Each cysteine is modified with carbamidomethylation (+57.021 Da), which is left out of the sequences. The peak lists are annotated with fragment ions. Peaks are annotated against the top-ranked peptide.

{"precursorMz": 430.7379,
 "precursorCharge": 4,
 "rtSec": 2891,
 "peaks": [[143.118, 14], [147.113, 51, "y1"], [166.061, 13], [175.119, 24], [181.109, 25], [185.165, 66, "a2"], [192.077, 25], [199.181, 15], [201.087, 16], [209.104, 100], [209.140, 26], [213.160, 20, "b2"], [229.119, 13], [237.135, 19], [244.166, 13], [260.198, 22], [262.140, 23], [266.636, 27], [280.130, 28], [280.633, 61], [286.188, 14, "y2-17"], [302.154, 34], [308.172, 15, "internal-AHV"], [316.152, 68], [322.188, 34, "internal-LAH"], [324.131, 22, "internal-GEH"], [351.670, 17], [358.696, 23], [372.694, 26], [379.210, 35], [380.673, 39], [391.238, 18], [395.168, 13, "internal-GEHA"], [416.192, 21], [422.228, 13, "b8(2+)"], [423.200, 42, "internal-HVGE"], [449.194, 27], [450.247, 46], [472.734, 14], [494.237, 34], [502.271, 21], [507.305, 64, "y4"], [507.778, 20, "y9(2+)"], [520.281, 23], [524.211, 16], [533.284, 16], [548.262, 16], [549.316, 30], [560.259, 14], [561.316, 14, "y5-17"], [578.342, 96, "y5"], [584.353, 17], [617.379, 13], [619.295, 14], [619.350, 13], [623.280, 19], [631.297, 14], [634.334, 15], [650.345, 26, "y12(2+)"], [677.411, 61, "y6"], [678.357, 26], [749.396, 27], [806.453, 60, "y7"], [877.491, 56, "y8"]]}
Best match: VLAHVGEHAEVAGFRK
Chance of being right: 99%
Also possible: none
Formula: C77H122N24O21 | Calculated mass: 1718.9216 Da | Mass error: +0.5 ppm | Intensity explained: 37% | Bond coverage: 9 of 15 | Protein match: Trigger factor (tig, Q8R5Z2) | Protein's organism: Fusobacterium nucleatum | Stretches of unproven order: V1-L2, A3-H4, V5-E7, G13-R15

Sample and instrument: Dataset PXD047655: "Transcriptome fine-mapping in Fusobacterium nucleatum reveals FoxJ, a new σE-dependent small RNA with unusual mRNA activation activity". Taxon: Fusobacterium nucleatum subsp. nucleatum ATCC 23726. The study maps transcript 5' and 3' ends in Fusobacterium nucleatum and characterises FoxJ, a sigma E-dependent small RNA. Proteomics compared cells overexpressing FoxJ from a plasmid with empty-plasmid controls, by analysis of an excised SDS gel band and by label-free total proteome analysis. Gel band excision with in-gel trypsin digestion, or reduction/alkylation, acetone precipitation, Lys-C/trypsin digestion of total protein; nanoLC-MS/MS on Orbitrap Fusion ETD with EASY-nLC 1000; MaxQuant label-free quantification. Protease: trypsin. Which instrument and fragmentation? Orbitrap Fusion and HCD.